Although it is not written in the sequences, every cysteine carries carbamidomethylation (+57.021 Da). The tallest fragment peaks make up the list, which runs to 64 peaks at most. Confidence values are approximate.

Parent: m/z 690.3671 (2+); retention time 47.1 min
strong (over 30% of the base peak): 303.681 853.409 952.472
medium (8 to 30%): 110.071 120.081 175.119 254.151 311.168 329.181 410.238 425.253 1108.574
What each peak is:
mz,ion
425.253,y4
853.409,y8
952.472,y9 +V
1108.574,y11 +GV
329.181,b4
254.151,b3-H2O
311.168,b4-H2O
410.238,b5-H2O
110.071,immonium H
Rank 1: ATVGVVGNEQHGLV
Certainty: 90%
Mods: none
Elemental formula: C59H98N18O20
Precursor error: -0.6 ppm
Backbone bonds with an ion: 5 of 13
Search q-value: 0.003
Specificity: one end was not made by the enzyme

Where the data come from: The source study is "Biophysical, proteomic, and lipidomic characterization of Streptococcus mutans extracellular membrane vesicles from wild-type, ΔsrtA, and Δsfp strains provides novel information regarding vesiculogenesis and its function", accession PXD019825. Species sampled: Streptococcus mutans serotype C. The sample: material: cytoplasmic membrane; medium: Terleckyj defined medium; genotype: wild type. The peptides result from digestion with trypsin. Run on Q Exactive HF.